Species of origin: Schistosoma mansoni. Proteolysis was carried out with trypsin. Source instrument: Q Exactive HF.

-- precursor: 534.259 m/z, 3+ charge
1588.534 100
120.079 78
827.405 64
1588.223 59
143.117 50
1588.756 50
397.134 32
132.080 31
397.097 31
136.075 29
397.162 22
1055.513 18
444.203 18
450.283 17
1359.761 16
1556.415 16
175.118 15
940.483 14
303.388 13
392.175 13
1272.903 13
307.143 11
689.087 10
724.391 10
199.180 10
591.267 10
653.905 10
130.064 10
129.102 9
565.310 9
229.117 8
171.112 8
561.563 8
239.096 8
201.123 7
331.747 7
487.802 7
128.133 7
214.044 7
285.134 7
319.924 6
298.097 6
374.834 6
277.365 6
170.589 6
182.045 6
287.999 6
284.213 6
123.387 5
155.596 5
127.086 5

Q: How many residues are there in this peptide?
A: Peptide length = 13 residues.

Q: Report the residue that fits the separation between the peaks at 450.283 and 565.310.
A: Delta = 115.027; match: aspartate (D) (residue mass 115.027).

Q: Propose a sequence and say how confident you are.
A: GLLDM[Oxidation]DLFDDFKR
Probability correct: 99%
Other contenders: nothing close

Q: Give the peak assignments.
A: 175.118 is y1, 450.283 is y3, 565.310 is y4, 827.405 is y6, 940.483 is y7, 1055.513 is y8, 171.112 is b2, 143.117 is a2, 120.079 is imm(F)

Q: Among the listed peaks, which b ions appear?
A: b2.

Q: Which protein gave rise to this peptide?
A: Signal peptidase complex catalytic subunit SEC11 (G4VN62), residues 2 to 14.

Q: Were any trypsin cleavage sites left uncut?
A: The number of missed sites is 1: after K12.

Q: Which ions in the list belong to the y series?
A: y1, y3, y4, y6, y7 and y8.